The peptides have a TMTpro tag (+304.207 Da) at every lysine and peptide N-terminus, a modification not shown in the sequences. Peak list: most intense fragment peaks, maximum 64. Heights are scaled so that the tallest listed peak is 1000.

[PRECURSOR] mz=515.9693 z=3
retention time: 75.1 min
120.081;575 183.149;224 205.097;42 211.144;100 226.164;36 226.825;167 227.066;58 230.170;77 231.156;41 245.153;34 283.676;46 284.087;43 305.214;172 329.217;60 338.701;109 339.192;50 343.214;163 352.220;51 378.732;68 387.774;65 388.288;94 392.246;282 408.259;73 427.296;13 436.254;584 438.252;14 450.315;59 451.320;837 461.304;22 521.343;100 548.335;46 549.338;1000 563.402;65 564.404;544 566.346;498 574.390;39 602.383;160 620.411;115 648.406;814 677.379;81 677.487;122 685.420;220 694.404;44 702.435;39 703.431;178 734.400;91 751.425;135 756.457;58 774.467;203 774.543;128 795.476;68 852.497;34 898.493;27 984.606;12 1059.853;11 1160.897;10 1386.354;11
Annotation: y1 451.320, y1++ 226.164, y2 566.346, y2++ 283.676, y3 694.404, y4 751.425, y5 898.493, b1 436.254, b2 549.338, b3 648.406, b4 795.476, b5 852.497, y2-H2O 548.335, y3-NH3 677.379, y3-H2O++ 338.701, y3-NH3++ 339.192, y4-NH3 734.400, a1 408.259, a2 521.343, a3 620.411, internal-FG 205.097, imm(F) 120.081, cleaved tag 305.214
Proposed peptides:
#1 MLVFGQDK | very high, 99%
Modifications: only the fixed ones
Chemical formula: C58[13C]14H118N12[15N]4O18S
Calculated mass: 1544.8882 Da
Error: -1.4 ppm
Bond coverage: 7 of 7
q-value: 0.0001
Neutral mass: 1544.886 Da
Order not fixed by the main ion series: none
Likely co-fragmented peptide: SPLTAPILK, 3+, precursor 516.67. Ions: y2 564.404, b3 602.383, y3 677.487, b4 703.431, b5 774.467, y4 774.543, b7 984.606

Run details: Proteins were cut into peptides with trypsin. The instrument used was Orbitrap Fusion Lumos.